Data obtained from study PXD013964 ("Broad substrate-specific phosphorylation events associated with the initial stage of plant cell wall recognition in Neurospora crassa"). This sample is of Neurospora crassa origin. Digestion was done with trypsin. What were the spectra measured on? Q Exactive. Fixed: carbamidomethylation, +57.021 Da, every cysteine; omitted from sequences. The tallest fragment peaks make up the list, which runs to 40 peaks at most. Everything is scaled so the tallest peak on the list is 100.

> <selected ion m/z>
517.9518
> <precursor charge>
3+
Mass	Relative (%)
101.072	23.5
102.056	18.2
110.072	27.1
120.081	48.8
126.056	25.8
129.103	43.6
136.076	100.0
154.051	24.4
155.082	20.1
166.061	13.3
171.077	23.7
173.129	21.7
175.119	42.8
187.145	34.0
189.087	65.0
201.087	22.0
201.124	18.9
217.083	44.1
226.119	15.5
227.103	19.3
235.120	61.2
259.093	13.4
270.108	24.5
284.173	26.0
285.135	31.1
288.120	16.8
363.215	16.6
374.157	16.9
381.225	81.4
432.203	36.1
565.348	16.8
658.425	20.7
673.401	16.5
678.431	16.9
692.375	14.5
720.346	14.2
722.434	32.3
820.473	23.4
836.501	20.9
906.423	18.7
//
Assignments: y2 (284.17) | y3 (381.23) | y5 (565.35) | y6 (678.43) | y8 (836.50) | b2 (217.08) | b3 (288.12) | y1-H2O (129.10) | y3-H2O (363.22) | b3-H2O (270.11) | a2 (189.09) | Imm-E (102.06) | Imm-H (110.07)
Peptide matches:
- SEAESIVSALALPHK (99%)
PTMs: none
Chemical formula: C68H114N18O23
Theoretical neutral mass: 1550.8304 Da
Mass error: +2.0 ppm
Intensity explained: 36%
Backbone bonds with an ion: 7 of 14
Source protein: Polarity defective-5 (pod-5, Q1K7Q6)
Location: 320-334
Precursor neutral mass: 1550.834 Da
Order not fixed by the main ion series: S1-E2, E4-V7, S8-A9, A11-L12, H14-K15